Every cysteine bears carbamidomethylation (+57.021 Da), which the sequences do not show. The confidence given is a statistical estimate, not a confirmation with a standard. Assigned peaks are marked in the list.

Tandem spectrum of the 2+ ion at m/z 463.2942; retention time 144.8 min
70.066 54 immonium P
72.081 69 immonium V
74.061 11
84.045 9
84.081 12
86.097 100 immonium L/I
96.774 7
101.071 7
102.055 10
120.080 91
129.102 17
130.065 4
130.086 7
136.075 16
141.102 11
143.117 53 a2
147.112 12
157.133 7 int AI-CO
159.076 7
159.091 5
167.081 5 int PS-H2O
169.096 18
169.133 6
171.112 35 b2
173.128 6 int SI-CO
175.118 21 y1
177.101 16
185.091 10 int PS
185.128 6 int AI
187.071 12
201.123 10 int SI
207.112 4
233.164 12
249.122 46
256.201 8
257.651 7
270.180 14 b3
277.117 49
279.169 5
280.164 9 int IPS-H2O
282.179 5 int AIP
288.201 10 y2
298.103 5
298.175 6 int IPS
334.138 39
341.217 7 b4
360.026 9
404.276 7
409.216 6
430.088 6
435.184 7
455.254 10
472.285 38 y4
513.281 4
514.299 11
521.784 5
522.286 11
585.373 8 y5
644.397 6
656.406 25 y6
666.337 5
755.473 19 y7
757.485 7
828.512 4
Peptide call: AVVAIPSIR
ID confidence: 99%
Modified residues: none
Molecular formula: C42H76N12O11
Theoretical neutral mass: 924.5757 Da
Error: -1.9 ppm
Intensity explained: 48%
Bonds covered: 6 of 8
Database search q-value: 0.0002
Precursor neutral mass: 924.574 Da
Order taken from the database: A1-V2, P6-S7

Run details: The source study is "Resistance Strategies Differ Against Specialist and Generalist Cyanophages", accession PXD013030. Sample details: organism: Synechococcus; treatment: cyanophage infection. Protein digestion was performed with trypsin. Fragmentation was carried out by HCD, with Q Exactive as the instrument.